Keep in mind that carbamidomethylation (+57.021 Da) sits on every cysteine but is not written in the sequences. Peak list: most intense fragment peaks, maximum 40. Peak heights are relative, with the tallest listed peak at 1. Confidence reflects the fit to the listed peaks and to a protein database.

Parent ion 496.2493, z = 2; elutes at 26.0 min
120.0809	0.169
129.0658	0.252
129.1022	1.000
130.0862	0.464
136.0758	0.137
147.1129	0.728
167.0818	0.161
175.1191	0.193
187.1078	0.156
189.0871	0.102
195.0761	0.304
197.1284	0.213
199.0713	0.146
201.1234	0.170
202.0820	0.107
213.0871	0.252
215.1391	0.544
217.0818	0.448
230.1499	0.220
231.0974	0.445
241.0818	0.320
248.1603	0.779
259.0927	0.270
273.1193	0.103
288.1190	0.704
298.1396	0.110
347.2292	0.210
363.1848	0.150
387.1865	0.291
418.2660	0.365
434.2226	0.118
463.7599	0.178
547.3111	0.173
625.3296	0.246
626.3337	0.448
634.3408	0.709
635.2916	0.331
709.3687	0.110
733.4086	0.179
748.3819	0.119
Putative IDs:
- EEVSEAVTK | confident
Mods: none | Theoretical neutral mass: 990.4870 Da | Precursor mass error: -2.9 ppm | Backbone bonds with an ion: 7 of 8 | Source protein: Cyclic nucleotide-binding protein (TDE_0067, Q73RM1) | Protein positions: 357-365 | Organism: Treponema denticola | Precursor neutral mass: 990.484 Da
Fragment ions: 147.1129 = y1 | 248.1603 = y2 | 347.2292 = y3 | 418.2660 = y4 | 547.3111 = y5 | 634.3408 = y6 | 733.4086 = y7 | 259.0927 = b2 | 129.1022 = y1-H2O | 130.0862 = y1-NH3 | 230.1499 = y2-H2O | 201.1234 = y4-NH3(2+) | 241.0818 = b2-H2O | 231.0974 = a2 | 187.1078 = internal-VS | 189.0871 = internal-SE-CO | 199.0713 = internal-SE-H2O | 217.0818 = internal-SE | 288.1190 = internal-SEA | 387.1865 = internal-VSEA

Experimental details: Material from Treponema denticola ATCC 35405 was analysed. Conditions of this sample: strain: ATCC 35405. The peptides result from digestion with trypsin. The peptides were measured on Q Exactive.